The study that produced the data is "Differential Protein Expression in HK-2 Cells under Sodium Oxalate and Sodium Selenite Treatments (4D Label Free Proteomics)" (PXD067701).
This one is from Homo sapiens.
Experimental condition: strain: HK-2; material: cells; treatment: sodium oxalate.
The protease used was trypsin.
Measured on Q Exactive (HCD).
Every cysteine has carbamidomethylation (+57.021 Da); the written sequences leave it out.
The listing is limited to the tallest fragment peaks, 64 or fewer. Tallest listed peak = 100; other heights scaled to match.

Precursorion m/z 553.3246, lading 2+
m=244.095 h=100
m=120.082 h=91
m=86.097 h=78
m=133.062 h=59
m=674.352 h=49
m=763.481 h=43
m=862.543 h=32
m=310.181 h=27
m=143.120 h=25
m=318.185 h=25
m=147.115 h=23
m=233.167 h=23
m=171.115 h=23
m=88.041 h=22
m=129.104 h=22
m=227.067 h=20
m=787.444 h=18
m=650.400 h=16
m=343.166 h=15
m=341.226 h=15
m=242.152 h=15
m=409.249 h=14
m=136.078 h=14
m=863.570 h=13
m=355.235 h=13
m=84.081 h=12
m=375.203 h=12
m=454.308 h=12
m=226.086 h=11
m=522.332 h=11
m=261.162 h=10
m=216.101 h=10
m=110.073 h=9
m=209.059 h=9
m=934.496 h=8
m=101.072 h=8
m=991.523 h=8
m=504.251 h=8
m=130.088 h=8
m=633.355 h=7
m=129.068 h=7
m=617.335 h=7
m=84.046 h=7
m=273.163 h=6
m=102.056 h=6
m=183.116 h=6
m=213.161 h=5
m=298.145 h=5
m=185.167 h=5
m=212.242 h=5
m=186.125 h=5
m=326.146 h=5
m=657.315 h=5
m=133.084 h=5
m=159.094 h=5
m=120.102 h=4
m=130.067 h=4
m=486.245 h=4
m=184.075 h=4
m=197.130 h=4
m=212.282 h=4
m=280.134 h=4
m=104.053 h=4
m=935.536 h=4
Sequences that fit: {"DQVLQLVYK": "near certain"}
Monoisotopic mass: 1104.6179 Da
Mass error: +15.1 ppm
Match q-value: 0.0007
Organism: Homo sapiens
Precursor neutral mass: 1104.635 Da
Termini: one end was not made by the enzyme
Fragment ions: 84.046 (imm. Q-NH3), 84.081 (imm. K-NH3), 86.097 (imm. L/I), 88.041 (a1), 101.072 (imm. Q), 129.104 (y1-H2O), 130.088 (y1-NH3), 136.078 (imm. Y), 147.115 (y1), 185.167 (internal-VL-CO), 213.161 (internal-VL), 216.101 (a2), 226.086 (b2-H2O), 227.067 (b2-NH3), 242.152 (internal-LQ), 244.095 (b2), 310.181 (y2), 343.166 (b3), 409.249 (y3), 454.308 (internal-VLQL), 522.332 (y4), 650.400 (y5), 763.481 (y6), 862.543 (y7)